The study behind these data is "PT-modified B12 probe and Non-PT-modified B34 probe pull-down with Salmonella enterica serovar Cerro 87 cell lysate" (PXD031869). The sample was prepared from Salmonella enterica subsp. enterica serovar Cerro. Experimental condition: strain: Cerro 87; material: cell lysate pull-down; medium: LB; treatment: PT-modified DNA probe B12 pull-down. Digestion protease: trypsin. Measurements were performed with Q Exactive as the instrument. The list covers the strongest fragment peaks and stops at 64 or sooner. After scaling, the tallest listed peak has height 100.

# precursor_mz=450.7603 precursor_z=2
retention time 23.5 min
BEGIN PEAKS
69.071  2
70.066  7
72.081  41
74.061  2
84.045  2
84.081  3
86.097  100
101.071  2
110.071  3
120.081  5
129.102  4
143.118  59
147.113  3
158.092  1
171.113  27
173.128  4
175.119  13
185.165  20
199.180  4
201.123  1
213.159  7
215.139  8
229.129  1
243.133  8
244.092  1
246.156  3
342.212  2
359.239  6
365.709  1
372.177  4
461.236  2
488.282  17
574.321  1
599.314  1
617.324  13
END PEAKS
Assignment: AVIEELAR
Probability correct: 99%
Chemical formula: C39H69N11O13
Precursor mass error: -1.8 ppm
Matched intensity: 88%
Cleavages seen: 6 of 7
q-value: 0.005
Order not fixed by the main ion series: A1-V2
Marked peaks: immonium L/I at 86.097, a2 at 143.118, immonium V at 72.081, b2 at 171.113, int VI-CO at 185.165, y4 at 488.282, y5 at 617.324, y1 at 175.119, int IE-CO at 215.139, int IE at 243.133, int VI at 213.159, y3 at 359.239, int IEE at 372.177, y2 at 246.156, immonium E-H2O at 84.045, y3-NH3 at 342.212, y1-NH3 at 158.092, y5-H2O at 599.314, y2-NH3 at 229.129, y6^2+ at 365.709